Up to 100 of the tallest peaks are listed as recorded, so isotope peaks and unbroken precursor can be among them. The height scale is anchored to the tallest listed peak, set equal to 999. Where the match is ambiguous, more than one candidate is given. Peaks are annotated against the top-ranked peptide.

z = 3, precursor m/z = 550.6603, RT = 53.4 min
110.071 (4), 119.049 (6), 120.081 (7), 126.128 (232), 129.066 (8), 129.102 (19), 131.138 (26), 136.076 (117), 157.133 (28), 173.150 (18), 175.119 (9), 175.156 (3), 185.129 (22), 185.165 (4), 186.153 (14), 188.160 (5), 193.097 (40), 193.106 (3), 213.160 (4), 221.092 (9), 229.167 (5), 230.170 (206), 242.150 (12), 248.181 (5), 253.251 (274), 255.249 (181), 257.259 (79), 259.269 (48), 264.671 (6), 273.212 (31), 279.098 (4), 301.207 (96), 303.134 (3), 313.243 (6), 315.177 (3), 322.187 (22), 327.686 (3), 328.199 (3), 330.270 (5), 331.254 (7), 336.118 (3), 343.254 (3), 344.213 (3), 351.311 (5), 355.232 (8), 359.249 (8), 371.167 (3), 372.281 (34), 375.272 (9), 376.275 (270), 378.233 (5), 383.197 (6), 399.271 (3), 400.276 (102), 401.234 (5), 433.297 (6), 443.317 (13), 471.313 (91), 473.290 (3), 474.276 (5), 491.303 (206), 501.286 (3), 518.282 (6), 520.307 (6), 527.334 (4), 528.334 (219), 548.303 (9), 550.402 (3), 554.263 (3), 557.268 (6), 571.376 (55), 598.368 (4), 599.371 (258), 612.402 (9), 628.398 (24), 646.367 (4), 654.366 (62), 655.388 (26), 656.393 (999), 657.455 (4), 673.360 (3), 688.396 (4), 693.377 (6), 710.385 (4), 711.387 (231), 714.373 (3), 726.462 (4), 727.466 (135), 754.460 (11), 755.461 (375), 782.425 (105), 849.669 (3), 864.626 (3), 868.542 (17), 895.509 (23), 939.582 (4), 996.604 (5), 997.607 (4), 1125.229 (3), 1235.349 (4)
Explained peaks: y1 +K[TMT6plex] 376.275, y2 +D 491.303, y3 +Y 654.366, y3^2+ 327.686, y4 +G 711.387, y5 +A 782.425, y6 +L 895.509, b1 +[TMT6plex]-A 301.207, b2 +V 400.276, b3 +A 471.313, b4 +G 528.334, b5 +A 599.371, b6 +G 656.393, b7 +V 755.461, b8 +L 868.542, b9 +A 939.582, b10 +G 996.604, y1-NH3 359.249, y2-H2O 473.290, y2-NH3 474.276, y4-H2O 693.377, a1 273.212, a2 372.281, a3 443.317, a5 571.376, a6 628.398, a7 727.466, internal AG 129.066, internal LA-CO 157.133, internal LA 185.129, internal VL-CO 185.165, internal GY-CO 193.097, internal VL 213.160, internal GY 221.092, internal LAG 242.150, internal YD 279.098, internal GYD 336.118, Imm-Y 136.076, tag ion 230.170, reporter 126.128, reporter 131.138, b10 iso1 997.607
Leading candidate: [TMT6plex]-AVAGAGVLAGYDK[TMT6plex]
Conf.: very strong
Mods: a TMT 6/10/11-plex tag on the N-terminus and a TMT 6/10/11-plex tag on K13 | Theoretical neutral mass: 1648.9554 Da | Mass error: +2.2 ppm | Explained intensity: 82% | Bond coverage: 12 of 12 | Measured neutral mass: 1648.959 Da

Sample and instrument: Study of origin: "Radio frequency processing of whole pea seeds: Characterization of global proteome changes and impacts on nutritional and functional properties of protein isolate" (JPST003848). Source species: Lathyrus oleraceus subsp. oleraceus. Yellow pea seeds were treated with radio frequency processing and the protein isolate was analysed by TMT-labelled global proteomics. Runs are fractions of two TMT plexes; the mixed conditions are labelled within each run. Sample conditions: material: seed protein isolate. The sample was digested using trypsin. Measurements were performed with Q Exactive as the instrument.